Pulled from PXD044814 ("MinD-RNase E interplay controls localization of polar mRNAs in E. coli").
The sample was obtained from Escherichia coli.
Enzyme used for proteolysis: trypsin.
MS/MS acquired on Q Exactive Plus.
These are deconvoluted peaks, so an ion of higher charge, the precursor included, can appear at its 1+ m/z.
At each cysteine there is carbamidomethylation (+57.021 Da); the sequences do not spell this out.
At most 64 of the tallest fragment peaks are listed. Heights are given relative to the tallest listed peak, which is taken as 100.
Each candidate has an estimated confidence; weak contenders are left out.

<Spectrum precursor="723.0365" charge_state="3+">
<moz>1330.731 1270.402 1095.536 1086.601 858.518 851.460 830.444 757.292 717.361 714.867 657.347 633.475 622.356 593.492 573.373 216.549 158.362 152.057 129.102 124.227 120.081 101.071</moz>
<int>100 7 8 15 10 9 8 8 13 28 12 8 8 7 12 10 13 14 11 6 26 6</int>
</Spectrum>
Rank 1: M(ox)EKQLALIEDETQAAVFSK
Certainty: highly likely
Could also be: none in contention
Chemical formula: C94H155N23O33S
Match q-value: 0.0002
Taxon: Escherichia coli
Precursor neutral mass: 2166.088 Da
Order not fixed by the main ion series: M1-A6, I8-E9, D10-E11, T12-Q13, A14-K19
Labelled peaks: imm(Q) at 101.071 | imm(F) at 120.081 | y1-18 at 129.102 | y6 at 622.356 | b6 at 717.361 | b7 at 830.444 | y8 at 851.460 | y10 at 1095.536